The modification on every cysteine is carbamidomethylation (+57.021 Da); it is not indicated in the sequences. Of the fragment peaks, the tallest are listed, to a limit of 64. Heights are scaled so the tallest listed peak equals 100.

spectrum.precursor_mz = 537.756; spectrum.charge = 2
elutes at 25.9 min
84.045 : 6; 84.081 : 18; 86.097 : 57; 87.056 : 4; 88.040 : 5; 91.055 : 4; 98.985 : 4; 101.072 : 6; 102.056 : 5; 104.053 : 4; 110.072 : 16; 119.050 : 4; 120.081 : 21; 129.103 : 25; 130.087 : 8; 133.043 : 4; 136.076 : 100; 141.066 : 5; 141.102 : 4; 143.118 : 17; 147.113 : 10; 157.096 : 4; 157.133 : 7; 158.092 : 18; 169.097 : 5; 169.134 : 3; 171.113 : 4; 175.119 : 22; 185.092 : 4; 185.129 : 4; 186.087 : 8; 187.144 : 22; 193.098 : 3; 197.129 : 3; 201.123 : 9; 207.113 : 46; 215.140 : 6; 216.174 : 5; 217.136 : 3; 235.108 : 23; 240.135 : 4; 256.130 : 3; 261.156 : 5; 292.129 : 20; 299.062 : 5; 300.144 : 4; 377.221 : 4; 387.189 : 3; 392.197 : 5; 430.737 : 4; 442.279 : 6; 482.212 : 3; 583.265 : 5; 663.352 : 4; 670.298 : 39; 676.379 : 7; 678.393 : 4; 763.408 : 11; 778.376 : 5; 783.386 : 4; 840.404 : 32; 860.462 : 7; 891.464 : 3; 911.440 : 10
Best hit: YAGISTCFR (prob. 0.99)
Modified residues: only the fixed ones
Theoretical neutral mass: 1073.4964 Da
Backbone bonds with an ion: 6 of 8
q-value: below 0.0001
Protein's organism: Echinococcus multilocularis
Neutral mass: 1073.497 Da
Order taken from the database: T6-F8
Ions assigned:
86.097,Imm-L/I
120.081,Imm-F
133.043,Imm-C(cam)
136.076,Imm-Y
143.118,internal GI-28
158.092,y1-17
171.113,internal GI
175.119,y1
201.123,internal IS
207.113,a2
235.108,b2
292.129,b3
392.197,y6^2
583.265,y4
670.298,y5
783.386,y6
840.404,y7
911.440,y8
Probable second peptide in the scan: TLPSAYPGIR [z=2] - b2 215.140, y4 442.279, y6 676.379, y7 763.408, y8 860.462

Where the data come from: Biological source: Echinococcus multilocularis. The proteins underwent trypsin digestion. Acquired with HCD fragmentation.